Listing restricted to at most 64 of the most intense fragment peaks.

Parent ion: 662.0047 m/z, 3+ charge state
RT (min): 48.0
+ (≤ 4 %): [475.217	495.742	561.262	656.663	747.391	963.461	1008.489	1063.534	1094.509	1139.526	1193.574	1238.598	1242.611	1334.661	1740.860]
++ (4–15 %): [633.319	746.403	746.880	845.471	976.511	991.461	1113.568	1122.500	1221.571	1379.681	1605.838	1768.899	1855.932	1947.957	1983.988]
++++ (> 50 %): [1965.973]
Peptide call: QSYLIHEHMVITDRIE (confident, 99%)
Molecular formula: C87H138N24O27S
Calculated monoisotopic mass: 1982.9884 Da
Mass error: +2.0 ppm
Intensity explained: 49%
Cleavages seen: 11 of 15
From protein: Integral membrane protein 2B (ITM2B, Q3T0P7)
Matched peaks: 475.217: b4-17 | 495.742: b8-18^2 | 561.262: b9-18^2 | 633.319: y5 | 746.403: y6 | 746.880: y12^2 | 845.471: y7 | 976.511: y8 | 991.461: b8-17 | 1008.489: b8 | 1113.568: y9 | 1122.500: b9-17 | 1139.526: b9 | 1221.571: b10-17 | 1238.598: b10 | 1242.611: y10 | 1334.661: b11-17 | 1379.681: y11 | 1605.838: y13 | 1768.899: y14 | 1855.932: y15 | 1983.988: p

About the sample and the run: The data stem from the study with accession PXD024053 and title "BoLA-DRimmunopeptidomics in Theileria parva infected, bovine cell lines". Derived from Bos taurus. Enzyme field: none; sample not digested.